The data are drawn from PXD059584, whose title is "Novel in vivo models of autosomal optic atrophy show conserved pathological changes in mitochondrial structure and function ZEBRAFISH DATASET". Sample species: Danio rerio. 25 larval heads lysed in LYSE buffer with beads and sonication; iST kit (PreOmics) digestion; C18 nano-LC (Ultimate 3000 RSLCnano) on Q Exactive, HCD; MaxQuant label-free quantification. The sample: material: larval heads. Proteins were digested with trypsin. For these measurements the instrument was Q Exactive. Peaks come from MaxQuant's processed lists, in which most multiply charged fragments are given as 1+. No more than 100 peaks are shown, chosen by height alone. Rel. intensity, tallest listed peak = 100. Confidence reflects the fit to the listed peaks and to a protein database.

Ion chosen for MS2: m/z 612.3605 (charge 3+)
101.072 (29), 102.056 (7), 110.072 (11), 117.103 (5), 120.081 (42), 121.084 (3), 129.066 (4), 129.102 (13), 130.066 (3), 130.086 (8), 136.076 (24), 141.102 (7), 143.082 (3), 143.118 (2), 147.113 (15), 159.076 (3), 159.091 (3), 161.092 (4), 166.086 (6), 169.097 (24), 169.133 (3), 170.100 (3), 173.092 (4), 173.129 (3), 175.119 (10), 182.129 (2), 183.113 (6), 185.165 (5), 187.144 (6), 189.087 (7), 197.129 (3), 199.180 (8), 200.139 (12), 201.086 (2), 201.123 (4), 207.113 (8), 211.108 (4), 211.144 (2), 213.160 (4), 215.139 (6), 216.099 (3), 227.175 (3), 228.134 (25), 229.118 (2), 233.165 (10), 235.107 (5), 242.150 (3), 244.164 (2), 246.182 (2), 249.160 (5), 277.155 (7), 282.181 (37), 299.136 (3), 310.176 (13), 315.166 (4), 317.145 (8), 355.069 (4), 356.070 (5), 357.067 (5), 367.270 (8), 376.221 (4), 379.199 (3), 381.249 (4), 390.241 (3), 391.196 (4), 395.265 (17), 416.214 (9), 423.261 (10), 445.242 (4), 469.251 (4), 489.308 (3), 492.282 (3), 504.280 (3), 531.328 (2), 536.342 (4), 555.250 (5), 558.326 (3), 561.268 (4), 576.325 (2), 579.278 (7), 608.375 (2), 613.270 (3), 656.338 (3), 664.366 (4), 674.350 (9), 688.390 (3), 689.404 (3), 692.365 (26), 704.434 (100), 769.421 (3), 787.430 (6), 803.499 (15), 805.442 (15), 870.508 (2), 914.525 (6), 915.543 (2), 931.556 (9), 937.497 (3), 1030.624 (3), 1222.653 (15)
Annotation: 147.113 (y1+) | 310.176 (y2+) | 423.261 (y3+) | 536.342 (y4+) | 704.434 (y6+) | 803.499 (y7+) | 931.556 (y8+) | 1030.624 (y9+) | 189.087 (b2+) | 317.145 (b3+) | 416.214 (b4+) | 579.278 (b5+) | 692.365 (b6+) | 805.442 (b7+) | 129.102 (y1-H2O+) | 130.086 (y1-NH3+) | 914.525 (y8-NH3+) | 299.136 (b3-H2O+) | 561.268 (b5-H2O+) | 674.350 (b6-H2O+) | 787.430 (b7-H2O+) | 161.092 (a2+) | 664.366 (a6+) | 282.181 (internal-PAI) | 315.166 (internal-SQV) | 376.221 (internal-VYL) | 381.249 (internal-VPAI) | 390.241 (internal-YLI) | 391.196 (internal-QVY) | 395.265 (internal-PAII) | 489.308 (internal-VYLI) | 504.280 (internal-QVYL) | 558.326 (internal-PAIIY) | 101.072 (Q immonium) | 136.076 (Y immonium)
Proposed peptide: TSQVYLIVQVPAIIYK, 99%
PTMs: none
Precursor mass error: -0.4 ppm
Intensity explained: 54%
Cleavages seen: 13 of 15
Protein: Limbic system-associated membrane protein isoform X1 (lsamp, A0AC58HBI8)
Position in protein: 147-162
Observed mass: 1834.060 Da
Order not fixed by the main ion series: T1-S2, P11-A12